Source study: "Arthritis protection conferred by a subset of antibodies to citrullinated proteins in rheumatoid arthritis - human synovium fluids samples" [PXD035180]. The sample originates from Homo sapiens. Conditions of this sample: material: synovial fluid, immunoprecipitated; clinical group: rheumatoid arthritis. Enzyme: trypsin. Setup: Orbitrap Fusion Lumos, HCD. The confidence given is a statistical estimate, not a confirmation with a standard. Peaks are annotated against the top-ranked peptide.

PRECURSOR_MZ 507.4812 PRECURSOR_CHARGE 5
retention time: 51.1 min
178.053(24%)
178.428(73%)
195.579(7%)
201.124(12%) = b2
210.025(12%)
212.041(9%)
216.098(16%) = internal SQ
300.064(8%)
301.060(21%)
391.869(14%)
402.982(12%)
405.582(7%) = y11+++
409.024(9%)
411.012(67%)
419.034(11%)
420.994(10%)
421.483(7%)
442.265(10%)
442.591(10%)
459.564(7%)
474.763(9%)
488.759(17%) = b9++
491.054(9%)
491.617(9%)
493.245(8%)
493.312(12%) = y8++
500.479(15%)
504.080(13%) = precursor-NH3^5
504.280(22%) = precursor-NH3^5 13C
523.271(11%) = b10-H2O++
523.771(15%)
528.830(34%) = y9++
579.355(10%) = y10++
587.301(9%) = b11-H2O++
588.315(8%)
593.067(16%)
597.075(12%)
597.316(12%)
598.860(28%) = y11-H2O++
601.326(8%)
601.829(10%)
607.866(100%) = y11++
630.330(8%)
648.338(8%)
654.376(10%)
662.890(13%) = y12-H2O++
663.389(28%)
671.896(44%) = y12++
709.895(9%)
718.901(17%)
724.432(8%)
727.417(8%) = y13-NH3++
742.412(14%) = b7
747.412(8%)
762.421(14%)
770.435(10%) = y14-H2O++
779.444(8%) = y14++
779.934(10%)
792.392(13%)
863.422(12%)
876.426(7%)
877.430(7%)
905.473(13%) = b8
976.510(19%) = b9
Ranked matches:
  ISQKGLDYASQQGTAALQKELKR | 90%
Mods: none; Elemental formula: C109H185N33O36; Error: +1.4 ppm; Intensity explained: 41%; Cleavages seen: 9 of 22; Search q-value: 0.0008; Precursor neutral mass: 2532.370 Da